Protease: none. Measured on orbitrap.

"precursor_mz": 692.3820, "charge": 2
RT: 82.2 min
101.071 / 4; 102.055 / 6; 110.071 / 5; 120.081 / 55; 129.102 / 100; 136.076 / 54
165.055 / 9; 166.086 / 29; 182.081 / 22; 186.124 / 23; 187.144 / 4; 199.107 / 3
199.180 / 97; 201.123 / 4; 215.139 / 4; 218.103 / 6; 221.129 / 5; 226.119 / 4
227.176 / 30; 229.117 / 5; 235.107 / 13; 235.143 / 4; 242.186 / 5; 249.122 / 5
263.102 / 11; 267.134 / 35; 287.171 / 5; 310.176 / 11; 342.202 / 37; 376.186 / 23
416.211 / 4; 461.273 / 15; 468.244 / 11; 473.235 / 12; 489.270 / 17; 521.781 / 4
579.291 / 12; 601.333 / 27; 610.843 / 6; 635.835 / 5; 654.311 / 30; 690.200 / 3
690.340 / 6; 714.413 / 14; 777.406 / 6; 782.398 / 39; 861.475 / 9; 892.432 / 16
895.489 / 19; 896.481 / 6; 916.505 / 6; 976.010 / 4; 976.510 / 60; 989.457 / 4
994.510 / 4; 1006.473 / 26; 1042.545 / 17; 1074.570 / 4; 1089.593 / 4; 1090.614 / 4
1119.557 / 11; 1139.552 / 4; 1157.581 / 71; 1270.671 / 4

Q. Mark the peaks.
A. 182.081: y1 +Y, 310.176: y2 +K, 468.244: y4 +TG, 654.311: y6 +GE, 782.398: y7 +K, 895.489: y8 +L, 1042.545: y9 +F, 521.781: y9++, 1157.581: y10 +D, 579.291: y10++, 1270.671: y11 +L, 635.835: y11++, 227.176: b2 +LL, 342.202: b3 +D, 489.270: b4 +F, 916.505: b8, 1074.570: b10 +TG, 1139.552: y10-H2O, 199.180: a2, 461.273: a4, 186.124: internal-KG, 201.123: internal-LD-CO, 229.117: internal-LD, 235.107: internal-DF-CO, 242.186: internal-LK, 263.102: internal-DF, 287.171: internal-TGK, 376.186: internal-LDF, 416.211: internal-KGET, 102.055: E immonium, 120.081: F immonium, 136.076: Y immonium

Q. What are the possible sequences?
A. LLDFLKGETGKY
Confidence in the match: 99%

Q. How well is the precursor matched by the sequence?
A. The calculated m/z comes out at 692.3796, for an error of +3.5 ppm.